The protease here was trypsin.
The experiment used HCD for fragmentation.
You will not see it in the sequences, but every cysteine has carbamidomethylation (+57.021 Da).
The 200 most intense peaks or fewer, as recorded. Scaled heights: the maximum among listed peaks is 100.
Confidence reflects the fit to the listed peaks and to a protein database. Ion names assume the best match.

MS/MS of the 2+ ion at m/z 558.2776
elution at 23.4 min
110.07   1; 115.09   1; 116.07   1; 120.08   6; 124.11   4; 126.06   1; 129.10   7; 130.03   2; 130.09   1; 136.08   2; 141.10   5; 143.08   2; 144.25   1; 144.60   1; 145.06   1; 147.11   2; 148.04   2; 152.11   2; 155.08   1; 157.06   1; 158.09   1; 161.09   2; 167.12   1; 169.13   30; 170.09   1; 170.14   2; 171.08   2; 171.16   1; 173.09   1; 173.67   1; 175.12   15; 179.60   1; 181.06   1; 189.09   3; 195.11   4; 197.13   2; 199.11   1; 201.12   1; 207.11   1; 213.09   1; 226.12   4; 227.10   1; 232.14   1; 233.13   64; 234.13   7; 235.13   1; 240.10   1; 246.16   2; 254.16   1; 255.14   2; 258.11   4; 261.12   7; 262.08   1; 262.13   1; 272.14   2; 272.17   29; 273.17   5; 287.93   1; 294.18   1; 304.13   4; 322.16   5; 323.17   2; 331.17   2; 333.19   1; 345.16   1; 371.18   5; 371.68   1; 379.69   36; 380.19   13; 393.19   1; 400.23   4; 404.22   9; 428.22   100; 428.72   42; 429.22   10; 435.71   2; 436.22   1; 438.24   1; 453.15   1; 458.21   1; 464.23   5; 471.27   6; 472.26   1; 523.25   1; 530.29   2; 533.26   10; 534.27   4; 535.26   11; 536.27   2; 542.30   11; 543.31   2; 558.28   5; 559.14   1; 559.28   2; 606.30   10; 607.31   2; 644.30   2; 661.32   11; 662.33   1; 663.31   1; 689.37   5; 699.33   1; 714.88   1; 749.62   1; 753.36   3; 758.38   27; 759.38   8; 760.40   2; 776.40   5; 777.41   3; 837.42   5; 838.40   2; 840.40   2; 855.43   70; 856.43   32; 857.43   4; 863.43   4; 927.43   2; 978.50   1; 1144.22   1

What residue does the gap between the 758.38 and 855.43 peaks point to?
The distance between the peaks is 97.05, which fits the residue mass of proline (P), 97.05.

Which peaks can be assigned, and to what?
158.09 [y1-NH3] | 167.12 [int PP-CO] | 175.12 [y1] | 195.11 [int PP] | 197.13 [b2-CH4SO] | 226.12 [int PQ] | 233.13 [a2] | 234.13 [a2 13C] | 240.10 [int QE-H2O] | 246.16 [y2] | 258.11 [int QE] | 261.12 [b2] | 262.13 [b2 13C] | 322.16 [y6-H2O^2] | 323.17 [int PPQ] | 331.17 [y6^2] | 333.19 [y3] | 371.18 [y7-NH3^2] | 371.68 [y7-NH3^2 13C] | 379.69 [y7^2] | 380.19 [y7^2 13C] | 404.22 [y4] | 428.22 [y8^2] | 428.72 [y8^2 13C] | 429.22 [y8^2 13C2] | 523.25 [int PPQEA] | 533.26 [y5] | 534.27 [y5 13C] | 644.30 [y6-NH3] | 661.32 [y6] | 662.33 [y6 13C] | 758.38 [y7] | 759.38 [y7 13C] | 837.42 [y8-H2O] | 838.40 [y8-NH3] | 855.43 [y8] | 856.43 [y8 13C] | 857.43 [y8 13C2]

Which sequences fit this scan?
M[Oxidation]IPPQEASAR (confidence 99%)

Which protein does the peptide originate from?
Exocyst complex component 7 (EXOC7, Q9UPT5), residues 1 to 10.

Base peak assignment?
At m/z 428.22 the ion is y8^2, which denotes the last 8 residues (PPQEASAR), charge 2+.

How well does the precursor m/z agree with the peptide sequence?
The calculated m/z equals 558.2793; accordingly, the error equals -3.1 ppm.